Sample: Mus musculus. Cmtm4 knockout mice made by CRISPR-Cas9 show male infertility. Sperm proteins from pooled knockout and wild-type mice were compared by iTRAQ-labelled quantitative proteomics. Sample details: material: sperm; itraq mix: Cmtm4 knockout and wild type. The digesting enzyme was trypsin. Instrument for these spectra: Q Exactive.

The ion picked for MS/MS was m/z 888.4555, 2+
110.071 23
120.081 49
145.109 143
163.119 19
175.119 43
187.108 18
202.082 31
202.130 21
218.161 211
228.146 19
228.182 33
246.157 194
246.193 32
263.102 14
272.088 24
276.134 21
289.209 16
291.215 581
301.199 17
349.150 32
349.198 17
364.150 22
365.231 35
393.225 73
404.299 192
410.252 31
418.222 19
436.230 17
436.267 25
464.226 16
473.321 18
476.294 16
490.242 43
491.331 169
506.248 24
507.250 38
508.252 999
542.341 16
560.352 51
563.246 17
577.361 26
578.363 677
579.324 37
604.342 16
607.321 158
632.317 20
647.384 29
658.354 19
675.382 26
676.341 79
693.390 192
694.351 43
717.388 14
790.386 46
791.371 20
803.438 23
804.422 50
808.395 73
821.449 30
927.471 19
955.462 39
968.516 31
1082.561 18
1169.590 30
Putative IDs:
#1 [iTRAQ4plex]-TFDVSNFQN[Deamidated]SSIK[iTRAQ4plex]: high
Modifications: an iTRAQ 4-plex tag on the N-terminus, deamidation on N9 and an iTRAQ 4-plex tag on K13 | Theoretical neutral mass: 1774.8981 Da | Precursor mass error: -0.9 ppm | Backbone bonds with an ion: 12 of 12 | Precursor neutral mass: 1774.896 Da | Order not fixed by the main ion series: none
Peak labels:
b3 508.252
y4 578.363
y1 291.215
a1 218.161
b1 246.157
y2 404.299
y5 693.390
y3 491.331
b4 607.321
cleaved tag 145.109
b5-H2O 676.341
b6 808.395
b2 393.225
y4-H2O 560.352
y6-NH3 804.422
imm. F 120.081
b6-H2O 790.386
b3-H2O 490.242
b5 694.351
b7 955.462
a4 579.324
a2 365.231
int(SNF) 349.150
int(SN) 202.082
y7 968.516
y9 1169.590
y6 821.449
y5-H2O 675.382
y6-H2O 803.438
int(FQ) 276.134
b6-NH3 791.371
a7 927.471
y3-H2O 473.321
int(VS) 187.108
y8 1082.561
int(FD) 263.102